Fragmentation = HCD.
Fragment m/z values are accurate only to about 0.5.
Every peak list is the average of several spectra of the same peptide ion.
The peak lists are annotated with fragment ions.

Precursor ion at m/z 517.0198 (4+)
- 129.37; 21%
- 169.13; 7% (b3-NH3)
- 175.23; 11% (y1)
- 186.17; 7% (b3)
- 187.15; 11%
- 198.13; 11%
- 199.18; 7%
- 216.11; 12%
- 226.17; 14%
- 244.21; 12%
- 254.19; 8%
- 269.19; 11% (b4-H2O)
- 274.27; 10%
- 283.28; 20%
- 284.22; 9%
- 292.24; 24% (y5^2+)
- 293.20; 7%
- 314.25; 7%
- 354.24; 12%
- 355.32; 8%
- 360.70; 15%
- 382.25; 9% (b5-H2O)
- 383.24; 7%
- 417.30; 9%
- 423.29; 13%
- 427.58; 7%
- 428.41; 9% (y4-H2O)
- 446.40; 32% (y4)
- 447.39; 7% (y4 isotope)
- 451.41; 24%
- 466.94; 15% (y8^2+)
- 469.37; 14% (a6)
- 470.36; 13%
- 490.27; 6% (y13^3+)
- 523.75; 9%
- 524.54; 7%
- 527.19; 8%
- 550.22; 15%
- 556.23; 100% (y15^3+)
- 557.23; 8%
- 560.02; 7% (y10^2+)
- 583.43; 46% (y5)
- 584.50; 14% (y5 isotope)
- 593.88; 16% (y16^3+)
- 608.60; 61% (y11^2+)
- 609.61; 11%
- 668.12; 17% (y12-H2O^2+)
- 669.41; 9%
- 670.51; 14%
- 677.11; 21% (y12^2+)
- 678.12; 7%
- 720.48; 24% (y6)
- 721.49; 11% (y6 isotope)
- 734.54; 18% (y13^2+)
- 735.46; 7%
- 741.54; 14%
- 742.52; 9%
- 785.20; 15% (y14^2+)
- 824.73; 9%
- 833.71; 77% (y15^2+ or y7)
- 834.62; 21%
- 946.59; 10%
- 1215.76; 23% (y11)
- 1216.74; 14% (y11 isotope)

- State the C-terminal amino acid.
  R, that is, arginine.

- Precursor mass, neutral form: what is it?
  By the relation M = (m/z − 1.00728) × 4, M is 2064.050 Da.

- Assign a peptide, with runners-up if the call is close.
  AGGTLPTDHPADVLHHSIAR (near certain)

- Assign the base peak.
  The peak at m/z 556.23 is assigned to y15^3+, which represents the last 15 residues (PTDHPADVLHHSIAR), charge 3+.

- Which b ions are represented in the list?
  b3.